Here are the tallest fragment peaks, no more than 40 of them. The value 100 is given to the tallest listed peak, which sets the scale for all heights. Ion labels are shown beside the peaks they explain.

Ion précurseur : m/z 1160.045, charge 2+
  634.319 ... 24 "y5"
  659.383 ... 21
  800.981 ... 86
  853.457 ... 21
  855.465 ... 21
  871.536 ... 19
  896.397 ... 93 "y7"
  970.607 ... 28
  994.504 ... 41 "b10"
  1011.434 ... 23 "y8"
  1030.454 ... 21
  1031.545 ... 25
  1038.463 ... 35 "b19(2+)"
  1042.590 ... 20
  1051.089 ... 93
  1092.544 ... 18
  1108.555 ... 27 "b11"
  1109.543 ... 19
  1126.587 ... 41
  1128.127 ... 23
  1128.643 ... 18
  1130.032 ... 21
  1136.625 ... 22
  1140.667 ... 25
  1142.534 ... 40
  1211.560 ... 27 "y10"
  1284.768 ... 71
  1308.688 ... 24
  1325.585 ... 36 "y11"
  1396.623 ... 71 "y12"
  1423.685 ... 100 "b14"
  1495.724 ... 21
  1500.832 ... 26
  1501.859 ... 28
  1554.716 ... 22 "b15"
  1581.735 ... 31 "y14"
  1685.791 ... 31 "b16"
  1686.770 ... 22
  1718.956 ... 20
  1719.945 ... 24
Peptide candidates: {"GFMLSTTGKANSLDMMFQDPK": "90%"}
PTMs: none
Molecular formula: C100H159N25O32S3
Calculated monoisotopic mass: 2318.0745 Da
Explained intensity: 41%
Backbone bonds with an ion: 9 of 20
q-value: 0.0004
Neutral mass: 2318.075 Da
Order not fixed by the main ion series: G1-T7, G8-K9, S12-L13, F17-D19, P20-K21

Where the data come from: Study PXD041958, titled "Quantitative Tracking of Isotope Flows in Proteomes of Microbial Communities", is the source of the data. Chemoautotrophic acid mine drainage biofilms grown in laboratory bioreactors with (15NH4)2SO4 as nitrogen source; whole-cell protein extract digested and analysed by LC-MS/MS on an LTQ Orbitrap Velos with Orbitrap MS2. Recorded for this sample: organism: acid mine drainage microbial community; material: biofilm; time: time point 0; setting: laboratory bioreactor, 40 °C, aerobic. The digestion used trypsin. The measurements used LTQ Orbitrap Velos as the mass spectrometer and CID for fragmentation.